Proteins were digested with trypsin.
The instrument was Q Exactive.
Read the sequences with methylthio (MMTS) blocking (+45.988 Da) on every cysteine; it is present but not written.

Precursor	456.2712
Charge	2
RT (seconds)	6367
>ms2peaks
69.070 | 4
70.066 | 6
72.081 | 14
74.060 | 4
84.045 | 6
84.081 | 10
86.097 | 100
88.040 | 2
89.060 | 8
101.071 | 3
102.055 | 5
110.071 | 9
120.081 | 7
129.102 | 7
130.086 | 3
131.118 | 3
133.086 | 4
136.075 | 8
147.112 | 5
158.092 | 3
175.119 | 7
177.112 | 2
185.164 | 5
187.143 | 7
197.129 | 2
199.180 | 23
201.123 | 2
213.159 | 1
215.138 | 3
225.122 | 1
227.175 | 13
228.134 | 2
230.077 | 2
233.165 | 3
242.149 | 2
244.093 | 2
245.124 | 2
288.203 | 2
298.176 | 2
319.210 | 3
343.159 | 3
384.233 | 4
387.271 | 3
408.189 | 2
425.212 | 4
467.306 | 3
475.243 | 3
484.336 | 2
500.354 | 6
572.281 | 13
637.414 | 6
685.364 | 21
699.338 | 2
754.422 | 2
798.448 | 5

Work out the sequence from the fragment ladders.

The precursor m/z of 456.2712 at charge 2+ translates to a neutral mass of 910.528 Da.

The y ladder begins at 19.018 (water plus a proton) and is read from the C-terminus:
y1 175.119: +156.101 = R
y3 425.212: +250.093 = a gap consistent with S + Y
y4 572.281: +147.069 = F
y5 685.364: +113.083 = L/I
y6 798.448: +113.084 = L/I
Delta mass, final y ion to intact peptide (MH+): 113.09 = L/I

Combined: LLLF{250.093}R. These steps give only the mass of each gap. L is written for L/I.

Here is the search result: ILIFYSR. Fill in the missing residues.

250.093: YS, 250.095 by calculation
Whole peptide: calculated 910.528 Da, measured 910.528.

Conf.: high
Peak identities: 86.10 -> immonium L/I; 120.08 -> immonium F; 136.08 -> immonium Y; 158.09 -> y1-NH3+; 175.12 -> y1+; 199.18 -> a2+; 227.18 -> b2+; 245.12 -> y2-NH3+; 408.19 -> y3-NH3+; 425.21 -> y3+; 572.28 -> y4+; 685.36 -> y5+; 798.45 -> y6+